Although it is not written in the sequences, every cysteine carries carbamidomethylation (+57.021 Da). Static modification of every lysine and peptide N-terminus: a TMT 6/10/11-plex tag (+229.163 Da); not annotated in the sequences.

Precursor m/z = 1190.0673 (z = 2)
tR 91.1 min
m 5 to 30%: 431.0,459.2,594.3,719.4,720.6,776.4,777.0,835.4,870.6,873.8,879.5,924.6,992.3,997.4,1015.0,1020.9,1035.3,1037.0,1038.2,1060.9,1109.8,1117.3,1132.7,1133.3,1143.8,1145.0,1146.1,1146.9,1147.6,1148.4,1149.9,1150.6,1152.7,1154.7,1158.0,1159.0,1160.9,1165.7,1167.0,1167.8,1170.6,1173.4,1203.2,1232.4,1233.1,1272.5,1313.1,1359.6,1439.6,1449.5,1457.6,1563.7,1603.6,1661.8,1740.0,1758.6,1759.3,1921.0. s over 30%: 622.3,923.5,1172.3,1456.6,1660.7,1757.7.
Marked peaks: y(7) 776.4, y(8) 923.5, y(11) 1272.5, y(12) 1359.6, y(14) 1563.7, y(16)²⁺ 879.5, y(17) 1921.0, b(2) 459.2, b(11) 1456.6, b(12) 1603.6, b(11)-NH3 1439.6, a(3) 594.3, y(5) or b(3) 622.3, y(6) or b(4) 719.4, y(15) or b(13) 1660.7, y(16) or b(14) 1757.7, y(8) isotope 924.6, b(11) isotope 1457.6
Assignment: DNYPPGFSYADFGPQFTAR
ID confidence: 99%
Modifications: only the fixed ones; Chemical formula: C108[13C]4H152N25[15N]O32; Theoretical neutral mass: 2378.1171 Da; Matched intensity: 54%; Bond coverage: 7 of 18; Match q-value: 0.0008; Precursor neutral mass: 2378.120 Da; Order not fixed by the main ion series: D1-N2, G6-F7, Y9-D11, G13-R19

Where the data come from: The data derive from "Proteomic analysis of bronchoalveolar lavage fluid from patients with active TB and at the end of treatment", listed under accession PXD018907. organism=Homo sapiens. Experimental condition: material: bronchoalveolar lavage fluid supernatant; mixed groups: active TB pretreatment and end of treatment in one TMT set; extract: albumin and IgG depleted, C18 StageTip fractionated peptides; fraction: fraction 4. Peptides were generated by digestion with trypsin. The measurements used Orbitrap Fusion Lumos as the mass spectrometer and CID for fragmentation. Fragment tolerance: 0.5 m/z.